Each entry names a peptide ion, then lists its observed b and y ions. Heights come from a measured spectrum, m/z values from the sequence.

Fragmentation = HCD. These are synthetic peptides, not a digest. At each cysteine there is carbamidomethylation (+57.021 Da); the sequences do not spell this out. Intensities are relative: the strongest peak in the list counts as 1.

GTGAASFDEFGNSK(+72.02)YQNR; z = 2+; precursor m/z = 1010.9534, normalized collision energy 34
159.076   0.12 [b_2]
175.119   0.36 [y_1]
216.098   0.12 [b_3]
287.135   0.19 [b_4]
289.162   0.20 [y_2]
358.172   0.07 [b_5]
417.220   0.24 [y_3]
580.284   0.36 [y_4]
592.273   0.03 [b_7]
780.400   0.16 [y_5]
867.432   0.29 [y_6]
981.475   0.17 [y_7]
1038.496   1.00 [y_8]
1185.565   0.71 [y_9]
1314.607   0.61 [y_10]
1429.634   0.68 [y_11]
1576.703   0.37 [y_12]
1663.735   0.51 [y_13]
1734.772   0.17 [y_14]

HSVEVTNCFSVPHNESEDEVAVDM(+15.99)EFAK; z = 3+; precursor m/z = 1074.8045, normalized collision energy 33
147.113   0.37 [y_1]
218.150   0.27 [y_2]
225.098   1.00 [b_2]
324.167   0.33 [b_3]
365.218   0.34 [y_3]
384.188   0.07 [b_7^2]
453.209   0.50 [b_4]
494.261   0.12 [y_4]
552.278   0.40 [b_5]
641.296   0.37 [y_5]
653.325   0.12 [b_6]
756.323   0.13 [y_6]
767.368   0.16 [b_7]
855.392   0.08 [y_7]
926.429   0.19 [y_8]
933.397   0.05 [y_16^2]
981.923   0.11 [y_17^2]
1025.497   0.10 [y_9]
1450.124   0.12 [y_25^2]
1485.641   0.07 [y_13]
1728.727   0.09 [y_15]
1962.839   0.05 [y_17]

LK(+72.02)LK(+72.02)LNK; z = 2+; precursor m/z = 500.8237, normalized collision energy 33
147.113   0.14 [y_1]
261.156   0.30 [y_2]
314.207   0.81 [b_2]
344.224   0.01 [y_5^2]
374.240   0.28 [y_3]
427.292   0.28 [b_3]
444.282   0.08 [y_6^2]
574.356   0.33 [y_4]
627.408   0.14 [b_4]
687.440   1.00 [y_5]
740.492   0.02 [b_5]
887.556   0.41 [y_6]

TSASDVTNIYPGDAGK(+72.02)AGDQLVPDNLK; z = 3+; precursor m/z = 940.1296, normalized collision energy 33
147.113   0.13 [y_1]
260.124   0.04 [b_3]
260.197   0.05 [y_2]
374.240   0.07 [y_3]
462.183   0.06 [b_5]
561.251   0.05 [b_6]
586.320   1.00 [y_5]
685.388   0.16 [y_6]
883.950   0.08 [y_17^2]
889.416   0.09 [b_18^2]
889.426   0.09 [b_9]
1098.579   0.07 [y_10]
1169.616   0.07 [y_11]

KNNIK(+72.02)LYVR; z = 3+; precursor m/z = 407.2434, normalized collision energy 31
175.119   0.23 [y_1]
219.129   0.18 [y_3^2]
274.187   0.14 [y_2]
275.671   0.03 [y_4^2]
335.698   0.03 [b_5^2]
357.188   0.08 [b_3]
375.729   0.08 [y_5^2]
437.251   0.73 [y_3]
470.272   0.24 [b_4]
489.293   0.02 [y_7^2]
523.306   0.01 [b_8^2]
550.335   1.00 [y_4]
670.388   0.16 [b_5]
750.451   0.07 [y_5]
783.472   0.05 [b_6]
863.535   0.01 [y_6]
946.536   0.01 [b_7]

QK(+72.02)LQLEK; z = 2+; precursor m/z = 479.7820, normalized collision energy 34
147.113   0.84 [y_1]
259.153   0.01 [y_4^2]
276.155   0.46 [y_2]
329.182   0.19 [b_2]
342.208   0.04 [b_5^2]
389.239   0.67 [y_3]
415.753   0.02 [y_6^2]
442.266   0.24 [b_3]
517.298   0.39 [y_4]
570.325   0.08 [b_4]
630.382   1.00 [y_5]
683.409   0.02 [b_5]
812.451   0.05 [b_6]
830.498   0.13 [y_6]

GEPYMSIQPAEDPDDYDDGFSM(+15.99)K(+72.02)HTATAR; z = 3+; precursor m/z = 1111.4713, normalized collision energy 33
175.119   0.58 [y_1]
187.071   0.15 [b_2]
246.156   0.35 [y_2]
284.124   0.35 [b_3]
347.204   0.42 [y_3]
418.241   0.67 [y_4]
447.187   0.25 [b_4]
519.289   0.94 [y_5]
545.769   0.08 [y_9^2]
578.228   0.27 [b_5]
656.347   1.00 [y_6]
665.260   0.24 [b_6]
856.464   0.52 [y_7]
901.886   0.14 [y_15^2]
906.403   0.18 [b_8]
1003.499   0.09 [y_8]
1007.926   0.61 [y_17^2]
1065.439   0.19 [y_18^2]
1090.531   0.33 [y_9]
1214.006   0.40 [y_21^2]
1294.621   0.47 [y_11]
1409.648   0.11 [y_12]
1524.675   0.13 [y_13]
1687.738   0.10 [y_14]

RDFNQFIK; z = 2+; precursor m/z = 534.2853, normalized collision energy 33
147.113   0.40 [y_1]
260.197   0.18 [y_2]
267.127   0.11 [b_4^2]
272.135   0.06 [b_2]
331.156   0.20 [b_5^2]
404.690   0.03 [b_6^2]
407.265   0.06 [y_3]
419.204   0.09 [b_3]
533.247   0.23 [b_4]
535.324   0.01 [y_4]
649.367   0.01 [y_5]
661.305   1.00 [b_5]
796.435   0.04 [y_6]
808.374   0.83 [b_6]
911.462   0.02 [y_7]
921.458   0.27 [b_7]

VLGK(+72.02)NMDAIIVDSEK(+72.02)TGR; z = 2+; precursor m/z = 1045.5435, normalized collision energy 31
175.119   0.18 [y_1]
213.160   0.25 [b_2]
232.140   0.11 [y_2]
270.181   0.05 [b_3]
333.188   0.14 [y_3]
470.297   0.14 [b_4]
533.304   0.12 [y_4]
584.340   0.05 [b_5]
662.347   0.07 [y_5]
671.358   0.01 [b_12^2]
688.357   0.01 [y_12^2]
715.381   0.09 [b_6]
749.379   0.40 [y_6]
830.408   0.10 [b_7]
864.406   0.62 [y_7]
901.445   0.16 [b_8]
910.957   0.03 [y_15^2]
939.467   0.02 [y_16^2]
958.488   0.01 [b_17^2]
963.474   0.63 [y_8]
1014.529   0.10 [b_9]
1076.558   1.00 [y_9]
1127.613   0.02 [b_10]
1189.642   0.47 [y_10]
1226.681   0.02 [b_11]
1260.679   0.46 [y_11]
1375.706   0.33 [y_12]
1428.740   0.01 [b_13]
1506.747   0.25 [y_13]
1557.783   0.01 [b_14]
1620.790   0.49 [y_14]
1757.899   0.01 [b_15]
1877.927   0.05 [y_16]

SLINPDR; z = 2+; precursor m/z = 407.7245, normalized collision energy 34
175.119   0.83 [y_1]
201.123   0.37 [b_2]
251.124   0.01 [y_4^2]
290.146   0.04 [y_2]
314.207   0.02 [b_3]
387.199   0.66 [y_3]
501.242   0.73 [y_4]
614.326   1.00 [y_5]
727.410   0.02 [y_6]

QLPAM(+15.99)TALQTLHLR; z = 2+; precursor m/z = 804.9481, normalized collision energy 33
175.119   0.47 [y_1]
242.150   0.32 [b_2]
288.203   0.30 [y_2]
339.203   0.07 [b_3]
410.240   0.03 [b_4]
425.262   0.48 [y_3]
526.814   0.04 [y_9^2]
538.346   0.25 [y_4]
600.332   0.19 [y_10^2]
635.850   0.11 [y_11^2]
639.394   0.52 [y_5]
684.377   0.97 [y_12^2]
729.360   0.08 [b_7]
740.919   0.06 [y_13^2]
767.452   0.71 [y_6]
880.536   0.92 [y_7]
951.573   0.79 [y_8]
1052.621   1.00 [y_9]
1199.656   0.18 [y_10]
1270.694   0.15 [y_11]
1367.746   0.66 [y_12]

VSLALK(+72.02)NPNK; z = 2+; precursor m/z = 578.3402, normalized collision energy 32
147.113   1.00 [y_1]
187.108   0.37 [b_2]
300.192   0.12 [b_3]
358.208   0.53 [y_3]
371.229   0.20 [b_4]
393.229   0.14 [y_6^2]
428.748   0.02 [y_7^2]
472.251   0.22 [y_4]
484.313   0.04 [b_5]
672.367   0.35 [y_5]
785.452   0.61 [y_6]
856.489   0.78 [y_7]
969.573   0.21 [y_8]
1009.568   0.01 [b_9]
1056.605   0.24 [y_9]

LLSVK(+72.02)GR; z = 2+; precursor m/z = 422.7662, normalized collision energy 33
175.119   0.12 [y_1]
227.175   0.07 [b_2]
232.140   0.05 [y_2]
266.166   0.01 [y_4^2]
314.207   0.01 [b_3]
432.257   0.13 [y_3]
531.325   0.10 [y_4]
618.357   1.00 [y_5]
731.441   0.16 [y_6]